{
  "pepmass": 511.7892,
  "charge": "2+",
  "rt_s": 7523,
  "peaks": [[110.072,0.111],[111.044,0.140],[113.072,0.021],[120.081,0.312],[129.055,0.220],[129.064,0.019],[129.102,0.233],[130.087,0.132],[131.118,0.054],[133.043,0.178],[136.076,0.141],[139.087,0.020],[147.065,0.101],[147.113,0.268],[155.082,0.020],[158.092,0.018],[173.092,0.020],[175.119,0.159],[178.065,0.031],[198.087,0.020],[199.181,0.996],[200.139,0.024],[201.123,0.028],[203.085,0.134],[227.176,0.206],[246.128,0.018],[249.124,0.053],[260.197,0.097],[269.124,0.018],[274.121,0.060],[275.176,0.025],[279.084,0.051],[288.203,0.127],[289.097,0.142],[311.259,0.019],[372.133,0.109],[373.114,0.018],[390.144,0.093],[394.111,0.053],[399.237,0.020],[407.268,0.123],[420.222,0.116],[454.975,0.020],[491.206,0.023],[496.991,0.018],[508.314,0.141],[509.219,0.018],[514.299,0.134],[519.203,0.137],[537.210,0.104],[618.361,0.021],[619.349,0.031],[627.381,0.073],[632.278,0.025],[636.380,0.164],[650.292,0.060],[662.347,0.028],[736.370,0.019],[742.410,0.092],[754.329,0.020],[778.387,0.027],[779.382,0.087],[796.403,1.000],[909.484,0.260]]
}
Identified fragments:
y6: 796.403
a2: 199.181
Imm-F: 120.081
y1: 147.113
y7: 909.484
y1-18: 129.102
b2: 227.176
Imm-C(cam): 133.043
int C[Carbamidomethyl]Q: 289.097
y4: 508.314
y1-17: 130.087
y3: 407.268
int C[Carbamidomethyl]QT-18: 372.133
int C[Carbamidomethyl]QTF: 537.210
y2: 260.197
int C[Carbamidomethyl]QT: 390.144
y6-17: 779.382
int LC[Carbamidomethyl]: 274.121
int TF: 249.124
y5-17: 619.349
y6-18: 778.387
y5-18: 618.361
int LC[Carbamidomethyl]-28: 246.128
Best candidate: LLC[Carbamidomethyl]QTFIK (very strong)
Modifications: carbamidomethylation on C3 | Molecular formula: C47H79N11O12S | Calculated mass: 1021.5630 Da | Cleavages seen: 6 of 7 | Protein's organism: Homo sapiens | Precursor neutral mass: 1021.564 Da | Order not shown by the fragments: C3-Q4

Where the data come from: Biological source: Homo sapiens. The proteins underwent trypsin digestion. The fragments were produced by HCD.